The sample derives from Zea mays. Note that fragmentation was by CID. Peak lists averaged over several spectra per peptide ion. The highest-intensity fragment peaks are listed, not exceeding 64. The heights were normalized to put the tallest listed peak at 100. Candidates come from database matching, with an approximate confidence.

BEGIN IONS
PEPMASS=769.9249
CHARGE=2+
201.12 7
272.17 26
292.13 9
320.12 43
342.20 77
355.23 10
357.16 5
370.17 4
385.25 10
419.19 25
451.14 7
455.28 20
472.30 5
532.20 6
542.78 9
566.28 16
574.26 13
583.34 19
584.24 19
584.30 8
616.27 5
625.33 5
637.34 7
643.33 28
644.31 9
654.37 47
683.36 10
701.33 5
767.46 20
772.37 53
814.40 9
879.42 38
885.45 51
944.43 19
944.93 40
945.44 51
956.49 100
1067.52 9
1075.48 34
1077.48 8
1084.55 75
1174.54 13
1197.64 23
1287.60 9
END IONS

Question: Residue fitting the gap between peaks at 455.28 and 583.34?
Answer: The spacing comes out at 128.06. That corresponds to glutamine (Q), residue mass 128.06.

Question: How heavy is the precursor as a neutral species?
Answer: The calculation (m/z − 1.00728) × 2 returns 1537.835 Da.

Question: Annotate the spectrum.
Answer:
m/z 272.17: y2 +PR
m/z 385.25: y3 +L
m/z 643.33: y5 +EE
m/z 772.37: y6 +E
m/z 885.45: y7 +L
m/z 956.49: y8 +A
m/z 1084.55: y9 +Q
m/z 542.78: y9++
m/z 1197.64: y10 +L
m/z 342.20: b3 +DLL
m/z 455.28: b4 +L
m/z 583.34: b5 +Q
m/z 654.37: b6 +A
m/z 767.46: b7 +L
m/z 625.33: y5-H2O
m/z 1067.52: y9-NH3
m/z 637.34: b6-NH3
m/z 201.12: a2
m/z 355.23: int(LLQ)

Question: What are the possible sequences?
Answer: {"DLLLQALEEELPR": "99%"}

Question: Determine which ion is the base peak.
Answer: The signal at m/z 956.49 corresponds to y8, namely the last 8 residues (ALEEELPR), charge 1+.

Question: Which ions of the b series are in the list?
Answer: b3, b4, b5, b6 and b7.

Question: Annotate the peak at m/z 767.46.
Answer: m/z 767.46 is identified as b7, representing the first 7 residues (DLLLQAL), charge 1+.

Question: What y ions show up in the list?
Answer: y2, y3, y5, y6, y7, y8, y9 and y10.